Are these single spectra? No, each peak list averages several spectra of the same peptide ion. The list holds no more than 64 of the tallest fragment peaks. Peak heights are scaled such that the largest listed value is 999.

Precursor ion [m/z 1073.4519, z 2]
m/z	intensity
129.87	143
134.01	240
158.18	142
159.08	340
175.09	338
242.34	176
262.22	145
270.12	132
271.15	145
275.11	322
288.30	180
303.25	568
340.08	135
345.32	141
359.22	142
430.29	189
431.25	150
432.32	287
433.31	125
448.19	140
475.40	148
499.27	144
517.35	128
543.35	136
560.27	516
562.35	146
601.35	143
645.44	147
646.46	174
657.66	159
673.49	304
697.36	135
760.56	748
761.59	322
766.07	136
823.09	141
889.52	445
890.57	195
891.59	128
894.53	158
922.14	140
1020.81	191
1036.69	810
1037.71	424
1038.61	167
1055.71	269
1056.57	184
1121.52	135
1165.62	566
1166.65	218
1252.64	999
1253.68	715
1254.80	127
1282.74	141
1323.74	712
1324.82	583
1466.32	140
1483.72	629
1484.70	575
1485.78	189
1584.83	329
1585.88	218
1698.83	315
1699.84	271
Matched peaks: y1-NH3 at 158.18, y1 at 175.09, b2-H2O at 270.12, b2-NH3 at 271.15, b2 at 288.30, y2 at 303.25, b3-H2O at 430.29, y3 at 432.32, b3 at 448.19, y4-NH3 at 543.35, y4 at 560.27, b4 at 562.35, b5-H2O at 645.44, b5-NH3 at 646.46, y5 at 673.49, y6 at 760.56, y6 isotope at 761.59, y7 at 889.52, y7 isotope at 890.57, b7 at 894.53, y8 at 1036.69, y8 isotope at 1037.71, y9 at 1165.62, y9 isotope at 1166.65, y10 at 1252.64, y10 isotope at 1253.68, y11 at 1323.74, y11 isotope at 1324.82, y12 at 1483.72, y12 isotope at 1484.70, y13 at 1584.83, y13 isotope at 1585.88, y14 at 1698.83, y14 isotope at 1699.84
Top candidate: WTC[+57.0215]NTC[+57.0215]ASEFESLQEQR
Certainty: confident
Other possibilities: none close
PTMs: carbamidomethylation on C3 and carbamidomethylation on C6
Elemental formula: C88H132N26O33S2
Bond coverage: 15 of 16
Stretches of unproven order: W1-T2

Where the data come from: The sample was prepared from Zea mays. Peptide fragmentation: HCD. Fragment m/z values are accurate only to about 0.5.